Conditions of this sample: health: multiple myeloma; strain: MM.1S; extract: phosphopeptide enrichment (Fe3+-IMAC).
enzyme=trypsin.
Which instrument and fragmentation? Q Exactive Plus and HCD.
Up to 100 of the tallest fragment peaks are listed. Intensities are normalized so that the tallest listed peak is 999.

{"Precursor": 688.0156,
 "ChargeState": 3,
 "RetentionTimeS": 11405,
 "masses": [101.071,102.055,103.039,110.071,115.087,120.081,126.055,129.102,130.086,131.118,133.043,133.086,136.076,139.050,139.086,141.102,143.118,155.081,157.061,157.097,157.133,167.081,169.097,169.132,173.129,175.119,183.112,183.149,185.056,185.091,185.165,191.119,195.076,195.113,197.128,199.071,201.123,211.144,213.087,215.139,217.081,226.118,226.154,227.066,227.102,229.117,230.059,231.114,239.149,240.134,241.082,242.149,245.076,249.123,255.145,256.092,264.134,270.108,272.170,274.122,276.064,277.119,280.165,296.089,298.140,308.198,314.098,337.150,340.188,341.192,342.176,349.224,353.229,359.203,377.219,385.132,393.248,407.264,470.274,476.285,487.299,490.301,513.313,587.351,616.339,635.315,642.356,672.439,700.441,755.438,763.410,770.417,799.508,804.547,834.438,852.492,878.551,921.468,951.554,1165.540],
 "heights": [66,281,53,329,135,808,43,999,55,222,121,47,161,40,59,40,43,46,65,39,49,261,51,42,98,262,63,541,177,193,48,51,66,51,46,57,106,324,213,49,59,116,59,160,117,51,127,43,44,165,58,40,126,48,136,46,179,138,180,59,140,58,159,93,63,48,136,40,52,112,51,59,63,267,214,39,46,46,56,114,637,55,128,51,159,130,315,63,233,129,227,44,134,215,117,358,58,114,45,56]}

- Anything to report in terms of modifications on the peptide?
  Yes, it bears phosphorylation on S4.

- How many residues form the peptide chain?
  18 residues in total.

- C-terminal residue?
  Lysine [K].

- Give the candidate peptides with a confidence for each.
  LPLS(ph)PPLVEDSAFEPSRK
Confidence in the match: firm

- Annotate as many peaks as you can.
  imm(E) = 102.06 | imm(F) = 120.08 | y1-18 = 129.10 | y1-17 = 130.09 | a2 = 183.15 | b2 = 211.14 | internal-PPL = 308.20 | internal-PSR = 341.19 | b4-98 = 393.25 | internal-PPLV = 407.26 | y4-17 = 470.27 | y4 = 487.30 | b5-98 = 490.30 | b6-98 = 587.35 | y5 = 616.34 | b7-98 = 700.44 | y6 = 763.41 | b8-98 = 799.51 | y7 = 834.44 | y8 = 921.47 | y10 = 1165.54